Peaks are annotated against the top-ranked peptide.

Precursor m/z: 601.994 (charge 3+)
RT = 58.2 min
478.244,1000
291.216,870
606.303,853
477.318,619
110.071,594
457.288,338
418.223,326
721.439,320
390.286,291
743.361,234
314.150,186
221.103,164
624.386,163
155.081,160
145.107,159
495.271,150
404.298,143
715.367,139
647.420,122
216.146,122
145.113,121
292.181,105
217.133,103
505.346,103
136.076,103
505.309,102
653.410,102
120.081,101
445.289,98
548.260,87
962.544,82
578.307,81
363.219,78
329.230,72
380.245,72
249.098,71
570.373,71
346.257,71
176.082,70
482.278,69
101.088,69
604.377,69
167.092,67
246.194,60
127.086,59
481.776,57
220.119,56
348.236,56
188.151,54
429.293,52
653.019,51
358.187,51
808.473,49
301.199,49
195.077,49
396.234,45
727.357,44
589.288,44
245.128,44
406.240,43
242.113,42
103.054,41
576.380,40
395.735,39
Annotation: 291.216 y(1) +K[iTRAQ4plex] | 390.286 y(2) +V | 477.318 y(3) +S | 624.386 y(4) +F | 721.439 y(5) +P | 808.473 y(6) +S | 962.544 y(8) +PG | 481.776 y(8)(2+) | 292.181 b(1) +[iTRAQ4plex]-F | 363.219 b(2) +A | 478.244 b(3) +D | 606.303 b(4) +Q | 743.361 b(5) +H | 395.735 y(6)-H2O(2+) | 578.307 a(4) | 715.367 a(5) | 127.086 int PG-CO | 155.081 int PG | 217.133 int PF-CO | 242.113 int PGS | 245.128 int PF | 110.071 imm(H) | 120.081 imm(F)
Sequence: [iTRAQ4plex]-FADQHVPGSPFSVK[iTRAQ4plex]
Confidence: secure, 99%
Formula: C78[13C]6H126N20[15N]2O22
Backbone bonds with an ion: 12 of 13
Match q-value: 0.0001
Protein match: Filamin-A (FLNA, P21333)
Position in protein: 2120-2133
Observed mass: 1802.960 Da

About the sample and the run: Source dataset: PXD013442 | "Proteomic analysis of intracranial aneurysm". Source organism: Homo sapiens. Conditions of this sample: material: brain vessel tissue; groups in itraq mix: control and three intracranial aneurysm subgroups (pooled). The proteins underwent trypsin digestion. The peptide ions were fragmented by HCD; the mass spectrometer was LTQ Orbitrap.